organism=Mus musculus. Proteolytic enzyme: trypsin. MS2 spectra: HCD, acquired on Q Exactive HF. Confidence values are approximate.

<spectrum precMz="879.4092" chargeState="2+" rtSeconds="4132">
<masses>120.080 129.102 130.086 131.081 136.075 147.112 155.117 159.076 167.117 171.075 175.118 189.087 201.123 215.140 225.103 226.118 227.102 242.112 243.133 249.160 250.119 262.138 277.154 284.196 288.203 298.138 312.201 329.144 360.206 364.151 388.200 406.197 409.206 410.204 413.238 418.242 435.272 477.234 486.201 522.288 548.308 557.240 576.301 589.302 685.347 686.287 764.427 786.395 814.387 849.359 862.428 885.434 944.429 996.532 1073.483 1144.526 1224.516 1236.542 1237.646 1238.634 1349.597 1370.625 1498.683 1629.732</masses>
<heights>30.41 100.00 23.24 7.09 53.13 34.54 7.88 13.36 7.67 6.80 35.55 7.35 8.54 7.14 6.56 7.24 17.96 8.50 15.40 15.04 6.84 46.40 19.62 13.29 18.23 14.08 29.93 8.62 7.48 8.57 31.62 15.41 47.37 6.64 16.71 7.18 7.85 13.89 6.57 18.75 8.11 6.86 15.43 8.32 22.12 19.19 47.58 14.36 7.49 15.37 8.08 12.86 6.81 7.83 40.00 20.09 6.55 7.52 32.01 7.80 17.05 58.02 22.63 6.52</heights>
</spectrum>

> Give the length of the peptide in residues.
It has 16 residues.

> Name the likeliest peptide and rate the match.
KMGAPEAGMAEYLFDK
Probability correct: 99%
Runners-up: none close

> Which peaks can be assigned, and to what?
147.112 y1, 262.138 y2, 409.206 y3, 522.288 y4, 814.387 y6, 885.434 y7, 1144.526 y10, 1370.625 y12, 1498.683 y14, 1629.732 y15, 388.200 b4, 944.429 b10, 1073.483 b11, 1236.542 b12, 1349.597 b13, 129.102 y1-H2O, 130.086 y1-NH3, 360.206 a4, 226.118 int. GAP, 227.102 int. PE, 249.160 int. YL-CO, 277.154 int. YL, 298.138 int. APE, 364.151 int. AEY, 406.197 int. EYL, 477.234 int. AEYL, 486.201 int. PEAGM, 557.240 int. PEAGMA, 120.080 immonium F, 136.075 immonium Y

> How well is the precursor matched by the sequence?
Computed m/z 879.4155, giving -7.2 ppm error.